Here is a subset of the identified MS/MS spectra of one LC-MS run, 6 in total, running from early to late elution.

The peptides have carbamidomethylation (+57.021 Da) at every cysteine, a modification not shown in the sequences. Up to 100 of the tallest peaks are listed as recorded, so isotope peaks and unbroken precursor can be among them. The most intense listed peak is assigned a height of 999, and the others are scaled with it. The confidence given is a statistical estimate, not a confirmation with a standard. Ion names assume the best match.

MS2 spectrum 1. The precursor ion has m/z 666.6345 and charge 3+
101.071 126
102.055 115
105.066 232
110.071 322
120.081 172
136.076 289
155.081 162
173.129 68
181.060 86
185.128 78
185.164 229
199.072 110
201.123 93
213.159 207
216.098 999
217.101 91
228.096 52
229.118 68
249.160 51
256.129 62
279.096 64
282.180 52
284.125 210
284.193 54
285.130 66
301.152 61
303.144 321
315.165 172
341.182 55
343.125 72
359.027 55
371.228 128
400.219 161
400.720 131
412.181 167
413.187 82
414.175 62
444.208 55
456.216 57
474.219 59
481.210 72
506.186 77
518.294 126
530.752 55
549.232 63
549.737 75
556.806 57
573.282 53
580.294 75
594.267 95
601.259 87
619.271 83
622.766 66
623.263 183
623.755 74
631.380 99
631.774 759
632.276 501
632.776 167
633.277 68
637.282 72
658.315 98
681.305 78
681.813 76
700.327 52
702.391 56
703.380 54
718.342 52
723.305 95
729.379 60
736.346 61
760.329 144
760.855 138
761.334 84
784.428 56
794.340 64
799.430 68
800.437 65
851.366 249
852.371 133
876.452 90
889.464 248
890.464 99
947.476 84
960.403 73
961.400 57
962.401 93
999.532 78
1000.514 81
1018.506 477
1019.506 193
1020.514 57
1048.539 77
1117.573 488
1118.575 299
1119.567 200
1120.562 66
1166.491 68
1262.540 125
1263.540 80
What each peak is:
* 303.144 = y2 +HF
* 594.267 = y4 +YQ
* 723.305 = y5 +E
* 794.340 = y6 +A
* 851.366 = y7 +G
* 1262.540 = y11
* 631.774 = y11++
* 681.305 = y12++ +V
* 279.096 = b2 +YD
* 637.282 = b6
* 736.346 = b7 +V
* 414.175 = y3-NH3
* 962.401 = y8-NH3
* 481.210 = y8-H2O++
* 622.766 = y11-H2O++
* 623.263 = y11-NH3++
* 506.186 = b5-H2O
* 619.271 = b6-H2O
* 718.342 = b7-H2O
* 284.125 = int(PGE)
* 412.181 = int(PGEQ)
* 101.071 = Imm-Q
* 102.055 = Imm-E
* 110.071 = Imm-H
* 120.081 = Imm-F
* 136.076 = Imm-Y
* 285.130 = int(PGE) 13C
* 413.187 = int(PGEQ) 13C
* 632.276 = y11++ 13C
* 632.776 = y11++ 13C2
* 633.277 = y11++ 13C3
* 681.813 = y12++ 13C
* 852.371 = y7 13C
* 1263.540 = y11 13C
Peptide candidates:
  YDGSTIVPGEQGAEYQHF, 0.99
Theoretical neutral mass: 1996.8803 Da
Intensity explained: 39%
From protein: Coactosin-like protein (COTL1, Q14019)
Protein positions: 31-48

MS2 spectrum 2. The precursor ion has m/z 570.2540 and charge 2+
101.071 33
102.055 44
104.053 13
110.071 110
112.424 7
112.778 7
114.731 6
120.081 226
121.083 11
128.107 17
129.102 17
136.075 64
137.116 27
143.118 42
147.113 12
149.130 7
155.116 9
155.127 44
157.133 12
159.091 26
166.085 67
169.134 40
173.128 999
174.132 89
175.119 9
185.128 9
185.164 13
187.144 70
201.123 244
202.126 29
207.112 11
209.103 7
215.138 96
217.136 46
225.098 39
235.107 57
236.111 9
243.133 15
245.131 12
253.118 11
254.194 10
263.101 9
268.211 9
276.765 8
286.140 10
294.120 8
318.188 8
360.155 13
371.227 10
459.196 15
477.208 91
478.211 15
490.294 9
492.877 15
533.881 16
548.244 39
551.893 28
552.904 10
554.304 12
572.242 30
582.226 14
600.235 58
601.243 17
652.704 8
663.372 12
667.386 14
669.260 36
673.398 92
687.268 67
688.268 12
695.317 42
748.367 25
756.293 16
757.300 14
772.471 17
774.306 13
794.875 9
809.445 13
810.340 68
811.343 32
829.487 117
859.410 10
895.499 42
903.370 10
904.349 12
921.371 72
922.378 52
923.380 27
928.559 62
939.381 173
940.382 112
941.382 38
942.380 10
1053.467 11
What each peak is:
* 166.085 = y1 +F
* 253.118 = y2 +S
* 477.208 = y4 +HS
* 548.244 = y5 +A
* 695.317 = y6 +F
* 810.340 = y7 +D
* 939.381 = y8 +E
* 201.123 = b2 +SI
* 235.107 = y2-H2O
* 459.196 = y4-H2O
* 921.371 = y8-H2O
* 173.128 = a2
* 209.103 = int(AH)
* 215.138 = int(IE-CO)
* 225.098 = int(HS)
* 243.133 = int(IE)
* 263.101 = int(DF)
* 102.055 = Imm-E
* 110.071 = Imm-H
* 120.081 = Imm-F
* 121.083 = Imm-F 13C
* 174.132 = a2 13C
* 202.126 = b2 13C
* 236.111 = y2-H2O 13C
* 478.211 = y4 13C
* 811.343 = y7 13C
* 922.378 = y8-H2O 13C
* 923.380 = y8-H2O 13C2
* 940.382 = y8 13C
* 941.382 = y8 13C2
* 942.380 = y8 13C3
Peptide candidates:
  SIEDFAHSSF, 0.99
Theoretical neutral mass: 1138.4931 Da
Intensity explained: 66%
From protein: Isocitrate dehydrogenase [NADP] cytoplasmic (IDH1, O75874)
Protein positions: 188-197

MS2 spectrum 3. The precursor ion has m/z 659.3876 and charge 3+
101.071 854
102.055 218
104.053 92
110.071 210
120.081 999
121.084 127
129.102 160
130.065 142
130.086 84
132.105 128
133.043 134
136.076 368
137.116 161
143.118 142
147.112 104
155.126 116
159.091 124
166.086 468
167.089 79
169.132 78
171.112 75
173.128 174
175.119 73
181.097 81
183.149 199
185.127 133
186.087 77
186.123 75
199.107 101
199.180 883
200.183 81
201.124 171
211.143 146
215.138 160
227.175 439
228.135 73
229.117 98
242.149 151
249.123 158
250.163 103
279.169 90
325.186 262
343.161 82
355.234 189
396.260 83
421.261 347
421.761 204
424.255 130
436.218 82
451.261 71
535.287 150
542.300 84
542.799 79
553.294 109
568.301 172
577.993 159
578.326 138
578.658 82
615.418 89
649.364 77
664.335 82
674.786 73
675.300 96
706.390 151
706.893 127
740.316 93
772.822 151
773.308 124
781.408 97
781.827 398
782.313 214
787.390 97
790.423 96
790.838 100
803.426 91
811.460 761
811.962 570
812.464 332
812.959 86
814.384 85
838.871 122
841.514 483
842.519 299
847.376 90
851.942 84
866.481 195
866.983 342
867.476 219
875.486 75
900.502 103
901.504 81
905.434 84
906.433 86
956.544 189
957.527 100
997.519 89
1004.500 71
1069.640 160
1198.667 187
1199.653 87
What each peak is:
* 147.112 = y1 +K
* 615.418 = y5
* 841.514 = y7 +PE
* 421.261 = y7++
* 956.544 = y8 +D
* 1198.667 = y10 +EI
* 649.364 = y11++ +V
* 706.390 = y12++ +N
* 811.460 = y14++ +PL
* 875.486 = y15++ +Q
* 227.175 = b2 +LL
* 355.234 = b3 +Q
* 129.102 = y1-H2O
* 130.086 = y1-NH3
* 866.481 = y15-H2O++
* 866.983 = y15-NH3++
* 199.180 = a2
* 325.186 = int(PLN)
* 343.161 = int(NVE)
* 424.255 = int(PLNV)
* 553.294 = int(PLNVE)
* 101.071 = Imm-Q
* 102.055 = Imm-E
* 200.183 = a2 13C
* 421.761 = y7++ 13C
* 706.893 = y12++ 13C
* 811.962 = y14++ 13C
* 812.464 = y14++ 13C2
* 812.959 = y14++ 13C3
* 842.519 = y7 13C
Peptide candidates:
  LLQPLNVEIDPEIQKVK, 0.99
Theoretical neutral mass: 1975.1354 Da
Intensity explained: 45%
From protein: Keratin, type II cytoskeletal 1 (KRT1, P04264)
Protein positions: 161-177

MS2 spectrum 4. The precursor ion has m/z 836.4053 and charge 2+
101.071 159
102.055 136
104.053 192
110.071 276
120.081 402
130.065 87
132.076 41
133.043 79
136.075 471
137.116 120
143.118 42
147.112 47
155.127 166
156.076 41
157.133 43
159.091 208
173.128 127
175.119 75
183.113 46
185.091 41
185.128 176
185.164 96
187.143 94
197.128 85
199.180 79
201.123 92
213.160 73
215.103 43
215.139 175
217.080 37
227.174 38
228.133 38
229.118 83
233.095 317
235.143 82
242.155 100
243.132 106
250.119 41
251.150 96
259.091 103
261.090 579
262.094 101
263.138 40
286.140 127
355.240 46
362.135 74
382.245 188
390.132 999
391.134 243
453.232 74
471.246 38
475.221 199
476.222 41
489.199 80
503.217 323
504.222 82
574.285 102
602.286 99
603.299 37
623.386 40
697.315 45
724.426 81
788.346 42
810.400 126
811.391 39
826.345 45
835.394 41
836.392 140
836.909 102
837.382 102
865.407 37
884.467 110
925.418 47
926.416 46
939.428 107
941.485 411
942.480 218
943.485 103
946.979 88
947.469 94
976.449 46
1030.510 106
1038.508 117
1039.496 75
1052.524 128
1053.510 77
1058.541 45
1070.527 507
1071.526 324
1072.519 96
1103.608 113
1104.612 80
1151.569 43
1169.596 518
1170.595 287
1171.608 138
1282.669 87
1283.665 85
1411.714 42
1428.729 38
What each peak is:
* 382.245 = y3 +HIL
* 623.386 = y6 +GAL
* 724.426 = y7 +T
* 884.467 = y8 +C
* 941.485 = y9 +G
* 471.246 = y9++
* 1070.527 = y10 +E
* 1169.596 = y11 +V
* 1282.669 = y12 +I
* 1411.714 = y13 +E
* 261.090 = b2 +ME
* 390.132 = b3 +E
* 503.217 = b4 +I
* 602.286 = b5 +V
* 788.346 = b7 +EG
* 227.174 = y2-H2O
* 1052.524 = y10-H2O
* 233.095 = a2
* 362.135 = a3
* 475.221 = a4
* 574.285 = a5
* 157.133 = int(AL-CO)
* 185.128 = int(AL)
* 185.164 = int(IV-CO)
* 201.123 = int(VE-CO)
* 213.160 = int(IV)
* 215.139 = int(EI-CO)
* 229.118 = int(VE)
* 243.132 = int(EI)
* 251.150 = int(LH)
* 259.091 = int(EE)
* 286.140 = int(VEG)
* 102.055 = Imm-E
* 104.053 = Imm-M
* 110.071 = Imm-H
* 133.043 = Imm-C(cam)
* 262.094 = b2 13C
* 391.134 = b3 13C
* 476.222 = a4 13C
* 504.222 = b4 13C
* 942.480 = y9 13C
* 943.485 = y9 13C2
* 1071.526 = y10 13C
* 1170.595 = y11 13C
* 1171.608 = y11 13C2
* 1283.665 = y12 13C
Peptide candidates:
  MEEIVEGCTGALHIL, 0.99
Theoretical neutral mass: 1670.8008 Da
Intensity explained: 63%

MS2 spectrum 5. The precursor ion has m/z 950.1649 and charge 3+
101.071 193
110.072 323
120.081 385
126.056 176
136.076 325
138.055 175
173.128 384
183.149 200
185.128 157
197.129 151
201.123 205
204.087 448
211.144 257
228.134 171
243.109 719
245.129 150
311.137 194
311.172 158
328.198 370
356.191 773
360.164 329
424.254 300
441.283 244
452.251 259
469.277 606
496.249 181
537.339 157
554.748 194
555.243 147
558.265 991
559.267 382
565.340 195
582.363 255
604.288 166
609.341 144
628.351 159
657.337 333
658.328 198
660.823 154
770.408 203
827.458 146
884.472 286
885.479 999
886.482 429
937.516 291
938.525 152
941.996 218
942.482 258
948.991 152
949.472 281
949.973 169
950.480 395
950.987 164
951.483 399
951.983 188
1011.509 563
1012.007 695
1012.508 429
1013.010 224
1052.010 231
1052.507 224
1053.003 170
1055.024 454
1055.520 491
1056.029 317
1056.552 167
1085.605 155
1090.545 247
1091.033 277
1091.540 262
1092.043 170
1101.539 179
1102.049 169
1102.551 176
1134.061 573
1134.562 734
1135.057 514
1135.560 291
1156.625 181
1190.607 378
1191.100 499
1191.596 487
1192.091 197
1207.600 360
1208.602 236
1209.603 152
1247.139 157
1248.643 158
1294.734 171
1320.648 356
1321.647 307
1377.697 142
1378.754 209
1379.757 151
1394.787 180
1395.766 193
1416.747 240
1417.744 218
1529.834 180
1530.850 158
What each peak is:
* 360.164 = y3 +HGF
* 558.265 = y5 +PT
* 657.337 = y6 +V
* 884.472 = y9 +GAV
* 1207.600 = y12 +SHV
* 1055.024 = y21++
* 1090.545 = y22++ +A
* 1134.061 = y23++ +S
* 1190.607 = y24++ +L
* 1247.139 = y25++ +L
* 243.109 = b3 +GAN
* 356.191 = b4 +L
* 469.277 = b5 +L
* 582.363 = b6 +L
* 827.458 = b9 +SAS
* 1011.509 = b21++
* 452.251 = b5-NH3
* 565.340 = b6-NH3
* 101.071 = a2
* 328.198 = a4
* 441.283 = a5
* 228.134 = int(VGA)
* 110.072 = Imm-H
* 120.081 = Imm-F
* 559.267 = y5 13C
* 1012.007 = b21++ 13C
* 1012.508 = b21++ 13C2
* 1013.010 = b21++ 13C3
* 1055.520 = y21++ 13C
* 1056.029 = y21++ 13C2
* 1134.562 = y23++ 13C
* 1135.057 = y23++ 13C2
* 1135.560 = y23++ 13C3
* 1191.100 = y24++ 13C
* 1191.596 = y24++ 13C2
* 1192.091 = y24++ 13C3
* 1208.602 = y12 13C
* 1209.603 = y12 13C2
Peptide candidates:
  GANLLLSASPDFGDIAVSHVGAVVPTHGF, 0.99
Theoretical neutral mass: 2847.4555 Da
Intensity explained: 51%
From protein: Soluble calcium-activated nucleotidase 1 (CANT1, Q8WVQ1)
Protein positions: 316-344

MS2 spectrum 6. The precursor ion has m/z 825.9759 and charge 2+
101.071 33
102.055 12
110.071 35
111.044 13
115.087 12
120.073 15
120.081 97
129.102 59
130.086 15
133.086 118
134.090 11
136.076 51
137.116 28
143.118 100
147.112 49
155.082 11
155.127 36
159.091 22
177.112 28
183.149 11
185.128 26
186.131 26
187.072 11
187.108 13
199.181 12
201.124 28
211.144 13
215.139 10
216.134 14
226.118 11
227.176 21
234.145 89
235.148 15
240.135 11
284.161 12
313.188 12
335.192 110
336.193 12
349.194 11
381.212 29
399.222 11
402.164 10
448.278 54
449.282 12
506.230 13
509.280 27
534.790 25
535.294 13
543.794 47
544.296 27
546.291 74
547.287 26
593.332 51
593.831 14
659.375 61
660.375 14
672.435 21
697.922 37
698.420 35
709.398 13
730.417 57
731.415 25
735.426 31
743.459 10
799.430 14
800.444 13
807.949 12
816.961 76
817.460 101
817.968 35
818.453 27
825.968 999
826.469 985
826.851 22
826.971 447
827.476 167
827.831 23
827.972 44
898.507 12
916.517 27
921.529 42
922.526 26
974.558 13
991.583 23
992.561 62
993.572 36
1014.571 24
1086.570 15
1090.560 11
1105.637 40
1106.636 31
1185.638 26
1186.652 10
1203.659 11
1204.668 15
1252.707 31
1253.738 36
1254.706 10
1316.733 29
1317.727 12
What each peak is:
* 147.112 = y1 +K
* 234.145 = y2 +S
* 335.192 = y3 +T
* 448.278 = y4 +L
* 735.426 = y7 +STV
* 921.529 = y9 +SV
* 992.561 = y10 +A
* 1105.637 = y11 +L
* 1252.707 = y12 +F
* 399.222 = b3 +(ac)-LDK
* 546.291 = b4 +F
* 659.375 = b5 +L
* 730.417 = b6 +A
* 817.460 = b7 +S
* 916.517 = b8 +V
* 1203.659 = b11 +STV
* 1316.733 = b12 +L
* 709.398 = b13++ +T
* 129.102 = y1-H2O
* 130.086 = y1-NH3
* 216.134 = y2-H2O
* 974.558 = y10-H2O
* 381.212 = b3-H2O
* 799.430 = b7-H2O
* 898.507 = b8-H2O
* 1086.570 = b10-H2O
* 543.794 = b10-H2O++
* 1185.638 = b11-H2O
* 593.332 = b11-H2O++
* 816.961 = p-H2O++
* 825.968 = p++
* 185.128 = int(LA)
* 187.108 = int(SV)
* 201.124 = int(TV)
* 215.139 = int(LT)
* 120.081 = Imm-F
* 235.148 = y2 13C
* 336.193 = y3 13C
* 449.282 = y4 13C
* 544.296 = b10-H2O++ 13C
* 593.831 = b11-H2O++ 13C
* 660.375 = b5 13C
* 731.415 = b6 13C
* 826.469 = p++ 13C
* 826.971 = p++ 13C2
* 827.476 = p++ 13C3
* 922.526 = y9 13C
* 993.572 = y10 13C
* 1106.636 = y11 13C
* 1204.668 = b11 13C
* 1317.727 = b12 13C
Peptide candidates:
  (ac)-LDKFLASVSTVLTSK, 0.90
Theoretical neutral mass: 1649.9240 Da
Intensity explained: 78%
From protein: Hemoglobin subunit alpha (HBA1, P69905)
Protein positions: 126-140

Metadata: Species of origin: Homo sapiens. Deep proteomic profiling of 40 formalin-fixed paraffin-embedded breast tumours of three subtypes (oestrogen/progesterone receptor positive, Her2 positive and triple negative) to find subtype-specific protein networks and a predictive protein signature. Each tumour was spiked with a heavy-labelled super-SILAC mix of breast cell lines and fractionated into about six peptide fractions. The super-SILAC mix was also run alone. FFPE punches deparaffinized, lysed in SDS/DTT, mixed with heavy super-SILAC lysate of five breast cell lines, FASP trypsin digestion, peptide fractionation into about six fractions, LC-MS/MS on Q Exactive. Conditions of this sample: material: breast tumour tissue (FFPE) spiked with super-SILAC mix. Frag. method: HCD.